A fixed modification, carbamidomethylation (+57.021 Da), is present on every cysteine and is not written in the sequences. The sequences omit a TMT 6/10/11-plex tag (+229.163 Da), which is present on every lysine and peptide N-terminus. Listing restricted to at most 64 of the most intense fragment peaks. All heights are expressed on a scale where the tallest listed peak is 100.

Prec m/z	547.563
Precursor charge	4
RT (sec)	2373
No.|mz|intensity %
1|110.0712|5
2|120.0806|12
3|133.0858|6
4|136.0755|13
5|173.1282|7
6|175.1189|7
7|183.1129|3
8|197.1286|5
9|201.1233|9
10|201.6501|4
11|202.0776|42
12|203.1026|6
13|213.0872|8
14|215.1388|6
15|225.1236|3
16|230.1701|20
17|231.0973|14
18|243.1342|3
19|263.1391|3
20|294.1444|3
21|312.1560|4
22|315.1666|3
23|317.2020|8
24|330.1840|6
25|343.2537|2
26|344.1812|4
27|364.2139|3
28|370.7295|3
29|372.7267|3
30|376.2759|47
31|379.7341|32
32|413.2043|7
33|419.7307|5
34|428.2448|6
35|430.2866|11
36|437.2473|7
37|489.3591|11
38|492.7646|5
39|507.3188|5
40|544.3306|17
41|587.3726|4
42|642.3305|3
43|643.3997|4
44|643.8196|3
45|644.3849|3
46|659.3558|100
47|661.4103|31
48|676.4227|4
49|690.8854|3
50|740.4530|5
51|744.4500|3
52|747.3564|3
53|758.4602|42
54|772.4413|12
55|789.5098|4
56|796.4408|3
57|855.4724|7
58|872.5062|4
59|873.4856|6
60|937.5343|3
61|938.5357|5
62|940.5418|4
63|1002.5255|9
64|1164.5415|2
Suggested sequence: SLNDITEISLNPN[Deamidated]GLK (0.95)
Bonds covered: 12 of 15 | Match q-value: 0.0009 | Order taken from the database: I8-L10, N13-G14
Peak annotations:
173.13 int IS-CO
183.11 int IS-H2O
197.13 int IT-H2O
201.12 int IS
203.10 int TE-CO
213.09 int PN[Deamidated]
215.14 int IT
225.12 int EI-H2O
230.17 tag ion
231.10 int TE
243.13 int EI
315.17 int SLN
317.20 b1
344.18 int ITE
376.28 y1
379.73 y5^2+
428.24 y6-NH3^2+
430.29 b2
489.36 y2
544.33 b3
642.33 b4-NH3
643.40 y4-H2O
644.38 y4-NH3
659.36 b4
661.41 y4
744.45 a5
758.46 y5
772.44 b5
855.47 b6-H2O
872.51 y6
873.49 b6
1002.53 b7

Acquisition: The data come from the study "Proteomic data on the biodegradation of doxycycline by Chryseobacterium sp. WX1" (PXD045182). The sample originates from Chryseobacterium sp. P567. The sample: strain: WX1; material: cells; time: 24 h; medium: doxycycline degradation medium. The digest was prepared with trypsin. Instrument used: Orbitrap Exploris 480. Fragmentation used: HCD.